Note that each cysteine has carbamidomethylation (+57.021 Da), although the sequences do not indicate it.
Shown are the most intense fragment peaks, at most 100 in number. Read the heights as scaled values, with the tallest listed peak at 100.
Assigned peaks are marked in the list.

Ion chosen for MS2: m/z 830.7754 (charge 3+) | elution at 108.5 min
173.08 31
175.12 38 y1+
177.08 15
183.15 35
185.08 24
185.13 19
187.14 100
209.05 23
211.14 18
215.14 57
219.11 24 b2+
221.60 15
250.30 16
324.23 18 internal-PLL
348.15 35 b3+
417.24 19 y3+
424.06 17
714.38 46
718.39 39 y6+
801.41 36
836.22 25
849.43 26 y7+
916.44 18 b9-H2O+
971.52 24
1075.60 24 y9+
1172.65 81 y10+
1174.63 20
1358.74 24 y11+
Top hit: FAEVLSDATVVWPLLMMGLLER (strong)
Calculated monoisotopic mass: 2489.3062 Da
Error: -0.7 ppm
Explained intensity: 40%
Cleavages seen: 9 of 21
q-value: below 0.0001
Protein match: Putative Deoxyhypusine synthase (NITMOv2_4302, A0A0K2GII3)
Order not fixed by the main ion series: F1-A2, V4-V11, M17-L19, L20-E21

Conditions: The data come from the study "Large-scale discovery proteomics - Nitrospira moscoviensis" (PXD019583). Species of origin: Nitrospira moscoviensis. Experimental condition: run type: fraction series; strain: M-1; genome: NZ_CP011801.1; material: cells; medium: NOB mineral salts medium with nitrite; setting: membrane bioreactor, steady state; extract: soluble protein fraction, high pH reversed-phase fractionated; fraction: high pH fraction 8. Proteins were proteolysed with trypsin. Acquired on Q Exactive.